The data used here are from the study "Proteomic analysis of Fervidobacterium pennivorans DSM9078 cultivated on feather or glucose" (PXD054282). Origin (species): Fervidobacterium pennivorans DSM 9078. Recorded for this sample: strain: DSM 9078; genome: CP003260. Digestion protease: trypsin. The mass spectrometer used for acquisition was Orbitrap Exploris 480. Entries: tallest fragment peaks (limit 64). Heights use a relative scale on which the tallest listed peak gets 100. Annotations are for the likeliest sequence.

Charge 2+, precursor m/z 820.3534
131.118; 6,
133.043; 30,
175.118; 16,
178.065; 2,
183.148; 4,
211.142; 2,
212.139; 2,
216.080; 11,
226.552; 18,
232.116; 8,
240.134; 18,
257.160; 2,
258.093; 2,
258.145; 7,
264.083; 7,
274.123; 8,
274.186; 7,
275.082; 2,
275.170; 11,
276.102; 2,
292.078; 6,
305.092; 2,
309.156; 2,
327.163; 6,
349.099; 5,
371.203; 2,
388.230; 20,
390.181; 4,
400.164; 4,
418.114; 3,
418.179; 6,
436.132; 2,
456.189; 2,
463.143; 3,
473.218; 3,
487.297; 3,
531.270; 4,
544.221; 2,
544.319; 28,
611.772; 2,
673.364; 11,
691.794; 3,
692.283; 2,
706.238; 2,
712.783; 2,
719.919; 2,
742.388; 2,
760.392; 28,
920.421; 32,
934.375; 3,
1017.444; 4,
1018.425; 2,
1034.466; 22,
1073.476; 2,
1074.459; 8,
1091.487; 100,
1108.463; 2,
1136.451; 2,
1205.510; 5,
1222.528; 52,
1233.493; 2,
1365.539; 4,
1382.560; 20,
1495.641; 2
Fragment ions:
175.118  y1 +R
274.186  y2 +V
388.230  y3 +N
487.297  y4 +V
544.319  y5 +G
673.364  y6 +E
760.392  y7 +S
920.421  y8 +C(cam)
1034.466  y9 +N
1091.487  y10 +G
1222.528  y11 +M
611.772  y11^2
1382.560  y12 +C(cam)
1495.641  y13 +L
258.145  b3 +GSL
418.179  b4 +C(cam)
257.160  y2-NH3
371.203  y3-NH3
742.388  y7-H2O
1017.444  y9-NH3
1073.476  y10-H2O
1074.459  y10-NH3
1205.510  y11-NH3
1365.539  y12-NH3
240.134  b3-H2O
400.164  b4-H2O
390.181  a4
264.083  int C(cam)M-CO
274.123  int LC(cam)
275.082  int NC(cam)
292.078  int C(cam)M
349.099  int C(cam)MG
463.143  int C(cam)MGN
133.043  imm C(cam)
Proposed sequence: GSLC(cam)MGNC(cam)SEGVNVR
Conf.: very high, 99%
Alternative assignments: none
Mods: carbamidomethylation on C4 and carbamidomethylation on C8; Elemental formula: C62H106N22O24S3; Calculated mass: 1638.6912 Da; Precursor error: +0.6 ppm; Species: Fervidobacterium pennivorans; Neutral mass: 1638.692 Da